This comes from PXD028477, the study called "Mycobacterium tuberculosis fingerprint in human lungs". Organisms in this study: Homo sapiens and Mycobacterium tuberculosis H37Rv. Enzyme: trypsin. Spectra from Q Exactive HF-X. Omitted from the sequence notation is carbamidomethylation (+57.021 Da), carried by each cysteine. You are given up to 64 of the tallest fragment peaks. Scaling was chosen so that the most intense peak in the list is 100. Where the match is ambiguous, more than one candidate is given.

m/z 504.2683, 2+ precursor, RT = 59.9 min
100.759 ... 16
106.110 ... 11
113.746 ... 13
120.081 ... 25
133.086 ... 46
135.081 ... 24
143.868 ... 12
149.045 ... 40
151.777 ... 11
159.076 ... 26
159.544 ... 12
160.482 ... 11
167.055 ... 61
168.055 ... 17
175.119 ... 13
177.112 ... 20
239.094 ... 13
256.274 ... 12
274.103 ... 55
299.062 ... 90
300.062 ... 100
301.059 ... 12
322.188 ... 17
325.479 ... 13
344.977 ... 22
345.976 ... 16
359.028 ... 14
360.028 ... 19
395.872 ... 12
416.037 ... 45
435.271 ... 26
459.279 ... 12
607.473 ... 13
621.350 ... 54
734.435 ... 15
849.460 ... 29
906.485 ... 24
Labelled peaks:
| m/z | ion |
|---|---|
| 175.119 | y1 +R |
| 322.188 | y2 +F |
| 435.271 | y3 +L |
| 621.350 | y4 +W |
| 734.435 | y5 +L |
| 849.460 | y6 +D |
| 906.485 | y7 +G |
| 159.076 | b2 +TG |
| 274.103 | b3 +D |
| 120.081 | immonium F |
What it could be:
* TGDLWLFR: 99%
Modified residues: none
Formula: C48H70N12O12
Calculated mass: 1006.5236 Da
Matched intensity: 29%
Bond coverage: 7 of 7
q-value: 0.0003
Protein: Conserved protein (Rv1118c, O06570)
Location: 71-78